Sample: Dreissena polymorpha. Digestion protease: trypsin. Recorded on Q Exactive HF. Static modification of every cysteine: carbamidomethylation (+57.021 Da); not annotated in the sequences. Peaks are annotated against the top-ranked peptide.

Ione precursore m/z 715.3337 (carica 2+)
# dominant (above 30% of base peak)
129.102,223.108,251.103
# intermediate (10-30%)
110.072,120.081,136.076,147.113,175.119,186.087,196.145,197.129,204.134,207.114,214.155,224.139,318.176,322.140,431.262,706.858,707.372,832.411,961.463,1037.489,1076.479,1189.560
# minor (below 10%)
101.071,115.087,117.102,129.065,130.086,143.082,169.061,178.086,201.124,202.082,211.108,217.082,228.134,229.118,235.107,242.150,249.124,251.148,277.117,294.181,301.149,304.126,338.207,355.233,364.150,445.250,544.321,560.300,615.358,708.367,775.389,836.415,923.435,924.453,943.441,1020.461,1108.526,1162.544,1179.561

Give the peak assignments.
* 223.108 = a2
* 251.103 = b2
* 129.102 = y1-H2O
* 322.140 = b3
* 136.076 = imm. Y
* 318.176 = y3
* 707.372 = y6
* 431.262 = y4
* 207.114 = int YA-CO
* 120.081 = imm. F
* 1037.489 = y9
* 186.087 = int AN
* 147.113 = y1
* 204.134 = y2
* 1108.526 = y10
* 560.300 = y5
* 1179.561 = y11
* 277.117 = int EF
* 836.415 = y7
* 228.134 = int LN
* 130.086 = y1-NH3
* 1020.461 = y9-NH3
* 301.149 = y3-NH3
* 235.107 = int YA
* 364.150 = int SEF
* 304.126 = b3-H2O
* 115.087 = int AA-CO
* 202.082 = int NS
* 1162.544 = y11-NH3
* 217.082 = int SE
* 143.082 = int AA
* 249.124 = int EF-CO

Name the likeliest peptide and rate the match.
1) SYAANSEFELNGK, 99%
Apparently also in the isolation window: QLIDEGCAVNGVR (2+, m/z 715.86): y1 175.119, b2 242.150, b3 355.233, y4 445.250, y5 544.321, y6 615.358, y7 775.389, y8 832.411, y10 1076.479, y11 1189.560